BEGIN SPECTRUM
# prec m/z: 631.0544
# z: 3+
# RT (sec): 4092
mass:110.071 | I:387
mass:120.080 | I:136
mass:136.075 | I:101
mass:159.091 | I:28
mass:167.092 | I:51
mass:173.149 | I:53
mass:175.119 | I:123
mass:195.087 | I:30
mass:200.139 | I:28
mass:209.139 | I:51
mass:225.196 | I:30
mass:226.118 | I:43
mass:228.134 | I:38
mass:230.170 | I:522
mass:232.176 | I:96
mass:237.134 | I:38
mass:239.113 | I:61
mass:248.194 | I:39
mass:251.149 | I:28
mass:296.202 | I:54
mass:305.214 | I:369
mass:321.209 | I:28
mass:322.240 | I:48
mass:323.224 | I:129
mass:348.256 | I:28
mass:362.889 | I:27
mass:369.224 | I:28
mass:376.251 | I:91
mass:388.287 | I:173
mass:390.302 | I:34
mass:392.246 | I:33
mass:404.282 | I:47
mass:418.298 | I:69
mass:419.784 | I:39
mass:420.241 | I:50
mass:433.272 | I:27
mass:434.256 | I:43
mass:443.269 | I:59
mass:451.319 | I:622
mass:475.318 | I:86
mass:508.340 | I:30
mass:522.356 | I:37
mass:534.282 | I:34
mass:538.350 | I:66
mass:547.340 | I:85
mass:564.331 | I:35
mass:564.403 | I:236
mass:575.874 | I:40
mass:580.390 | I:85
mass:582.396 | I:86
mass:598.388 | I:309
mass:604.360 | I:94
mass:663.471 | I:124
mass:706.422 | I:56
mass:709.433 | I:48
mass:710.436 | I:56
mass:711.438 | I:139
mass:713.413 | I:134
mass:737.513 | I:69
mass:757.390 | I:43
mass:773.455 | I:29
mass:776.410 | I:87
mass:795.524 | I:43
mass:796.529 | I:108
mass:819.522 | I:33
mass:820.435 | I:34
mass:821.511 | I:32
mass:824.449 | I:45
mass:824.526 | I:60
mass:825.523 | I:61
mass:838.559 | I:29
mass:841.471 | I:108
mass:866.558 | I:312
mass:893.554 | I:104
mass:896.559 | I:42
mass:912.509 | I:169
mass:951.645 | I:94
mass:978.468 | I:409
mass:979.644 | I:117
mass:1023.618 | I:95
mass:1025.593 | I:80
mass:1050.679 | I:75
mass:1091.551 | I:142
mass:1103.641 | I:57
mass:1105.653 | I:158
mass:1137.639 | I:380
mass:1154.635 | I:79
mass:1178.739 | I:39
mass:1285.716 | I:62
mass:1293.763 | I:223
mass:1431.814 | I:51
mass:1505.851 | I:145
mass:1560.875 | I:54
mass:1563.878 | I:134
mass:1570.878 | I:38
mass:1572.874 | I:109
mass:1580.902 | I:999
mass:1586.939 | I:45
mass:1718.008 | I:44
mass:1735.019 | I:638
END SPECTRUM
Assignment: (tmtpro)-EK(tmtpro)ALENFK(tmtpro) (moderate, 75%) or (tmtpro)-EK(tmtpro)LAENFK(tmtpro) (very low, 15%)
Marked peaks for the leading candidate: immonium F = 120.080, whole tag = 305.214, b1 = 434.256, y1 = 451.319, y2 = 598.388, y4-NH3 = 824.449, a2 = 838.559, y4 = 841.471, b2 = 866.558, y6 = 1025.593, b4 = 1050.679, b6 = 1293.763

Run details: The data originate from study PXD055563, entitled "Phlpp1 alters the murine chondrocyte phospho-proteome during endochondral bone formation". The analysed material came from Mus musculus. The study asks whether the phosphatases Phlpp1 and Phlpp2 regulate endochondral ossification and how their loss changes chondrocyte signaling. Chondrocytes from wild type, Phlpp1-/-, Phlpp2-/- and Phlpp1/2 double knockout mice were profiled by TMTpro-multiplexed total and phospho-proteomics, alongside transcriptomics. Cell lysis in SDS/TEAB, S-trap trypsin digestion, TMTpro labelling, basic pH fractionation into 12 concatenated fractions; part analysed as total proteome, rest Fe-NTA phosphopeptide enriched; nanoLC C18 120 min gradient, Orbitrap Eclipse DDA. Recorded for this sample: material: chondrocytes; extract: total protein (unenriched); fraction: 10. Cleavage enzyme: trypsin.